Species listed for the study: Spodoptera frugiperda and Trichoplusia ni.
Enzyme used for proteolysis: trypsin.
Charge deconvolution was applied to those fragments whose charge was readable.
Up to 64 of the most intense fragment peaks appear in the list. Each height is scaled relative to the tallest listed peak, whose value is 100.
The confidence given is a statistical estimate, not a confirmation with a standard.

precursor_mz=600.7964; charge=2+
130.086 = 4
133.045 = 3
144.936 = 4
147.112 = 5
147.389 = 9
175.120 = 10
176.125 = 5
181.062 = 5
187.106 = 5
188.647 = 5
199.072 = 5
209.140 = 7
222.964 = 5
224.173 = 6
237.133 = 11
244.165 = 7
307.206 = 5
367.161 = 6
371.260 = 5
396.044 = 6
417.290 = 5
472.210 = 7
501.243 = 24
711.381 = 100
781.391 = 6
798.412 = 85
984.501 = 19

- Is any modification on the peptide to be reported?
  None.

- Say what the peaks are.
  [(175.12, "y1"), (501.24, "y4"), (711.38, "y6"), (798.41, "y7"), (781.39, "y7-17"), (199.07, "b2-18"), (472.21, "b5-18")]

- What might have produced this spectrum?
  ESSVSPLPNDR
Probability: 0.99
Close rivals: nothing close

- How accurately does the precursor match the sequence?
  The expected m/z is 600.7964, making the error 0.0 ppm.

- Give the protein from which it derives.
  Uncharacterized protein LOC113496879 (LOC113496879, A0A7E5VUP5, Trichoplusia ni), residues 423 to 433.

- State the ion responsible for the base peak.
  The ion y6 gives the peak at m/z 711.381; it corresponds to the last 6 residues (PLPNDR), charge 1+.

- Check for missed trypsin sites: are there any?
  Missed sites: 0.